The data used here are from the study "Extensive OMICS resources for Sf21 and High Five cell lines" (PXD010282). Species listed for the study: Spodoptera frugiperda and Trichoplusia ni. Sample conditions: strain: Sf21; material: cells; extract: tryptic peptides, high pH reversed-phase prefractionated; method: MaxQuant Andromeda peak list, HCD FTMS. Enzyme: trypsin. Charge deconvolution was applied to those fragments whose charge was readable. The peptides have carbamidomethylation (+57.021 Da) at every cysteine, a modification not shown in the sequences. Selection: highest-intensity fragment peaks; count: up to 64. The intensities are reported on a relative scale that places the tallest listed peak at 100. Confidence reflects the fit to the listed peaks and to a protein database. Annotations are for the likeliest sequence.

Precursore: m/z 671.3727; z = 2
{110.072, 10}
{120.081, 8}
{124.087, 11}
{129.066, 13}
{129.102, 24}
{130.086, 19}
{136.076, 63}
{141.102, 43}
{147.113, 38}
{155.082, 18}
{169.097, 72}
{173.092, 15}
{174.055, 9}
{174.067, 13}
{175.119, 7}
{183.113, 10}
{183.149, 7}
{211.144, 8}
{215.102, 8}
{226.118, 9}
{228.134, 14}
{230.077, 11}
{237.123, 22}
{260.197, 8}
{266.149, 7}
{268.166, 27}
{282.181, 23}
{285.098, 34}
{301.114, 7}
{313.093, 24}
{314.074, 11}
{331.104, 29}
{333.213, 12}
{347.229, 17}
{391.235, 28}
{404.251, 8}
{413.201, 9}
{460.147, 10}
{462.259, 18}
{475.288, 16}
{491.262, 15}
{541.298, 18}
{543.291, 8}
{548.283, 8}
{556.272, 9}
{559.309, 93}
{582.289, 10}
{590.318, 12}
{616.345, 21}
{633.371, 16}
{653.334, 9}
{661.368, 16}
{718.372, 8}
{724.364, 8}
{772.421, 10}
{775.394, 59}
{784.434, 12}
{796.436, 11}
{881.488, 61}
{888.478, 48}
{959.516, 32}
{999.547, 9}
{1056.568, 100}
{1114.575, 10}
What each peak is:
147.113	y1 +K
333.213	y3 +SV
404.251	y4 +A
475.288	y5 +A
590.318	y6 +D
718.372	y7 +Q
775.394	y8 +G
888.478	y9 +L
959.516	y10 +A
1056.568	y11 +P
173.092	b2 +AT
129.102	y1-H2O
130.086	y1-NH3
155.082	b2-H2O
268.166	b3-H2O
282.181	internal LPA
301.114	internal GQD
582.289	internal PALGQD
Likeliest peptide: ATLPALGQDAASVK
ID confidence: 99%
Mods: none
Intensity explained: 35%
Backbone bonds with an ion: 11 of 13
Neutral mass: 1340.731 Da